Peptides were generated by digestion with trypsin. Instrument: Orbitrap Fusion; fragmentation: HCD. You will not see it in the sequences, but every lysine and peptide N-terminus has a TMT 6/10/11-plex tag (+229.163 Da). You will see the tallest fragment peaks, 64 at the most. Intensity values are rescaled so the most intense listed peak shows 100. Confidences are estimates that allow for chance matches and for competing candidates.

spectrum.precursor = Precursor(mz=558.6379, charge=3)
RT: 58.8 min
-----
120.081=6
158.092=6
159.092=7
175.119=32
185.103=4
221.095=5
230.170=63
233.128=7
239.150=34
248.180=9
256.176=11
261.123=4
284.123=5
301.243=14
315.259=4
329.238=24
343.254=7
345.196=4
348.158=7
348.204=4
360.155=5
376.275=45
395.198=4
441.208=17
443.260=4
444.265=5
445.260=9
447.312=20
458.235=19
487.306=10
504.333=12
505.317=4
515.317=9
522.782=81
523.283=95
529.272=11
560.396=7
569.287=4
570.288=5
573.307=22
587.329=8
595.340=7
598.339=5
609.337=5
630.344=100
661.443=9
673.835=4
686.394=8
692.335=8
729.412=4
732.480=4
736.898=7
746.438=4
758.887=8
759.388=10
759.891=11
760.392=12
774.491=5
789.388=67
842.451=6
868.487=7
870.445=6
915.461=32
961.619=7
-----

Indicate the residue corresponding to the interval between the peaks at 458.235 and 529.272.
That is a gap of 71.037, so it matches alanine (A) (residue mass 71.037).

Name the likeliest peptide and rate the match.
1. VWDVRPYAPGER (confidence 99%)

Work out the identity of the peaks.
158.09 y1-NH3+, 159.09 W immonium, 175.12 y1+, 230.17 intact tag, 233.13 internal PY-CO, 256.18 internal VR, 261.12 internal PY, 284.12 internal PGE, 301.24 a1+, 329.24 b1+, 395.20 y7++, 441.21 y4-NH3+, 443.26 b5++, 458.24 y4+, 515.32 b2+, 522.78 y9++, 523.28 y9++ isotope, 529.27 y5+, 630.34 b3+, 692.34 y6+, 729.41 b4+, 789.39 y7+, 868.49 b5-NH3+

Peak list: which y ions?
y1, y4, y5, y6, y7 and y9.

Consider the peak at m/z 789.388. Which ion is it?
What appears at m/z 789.388 is y7+, namely the last 7 residues (PYAPGER), charge 1+.

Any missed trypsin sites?
Count: 0.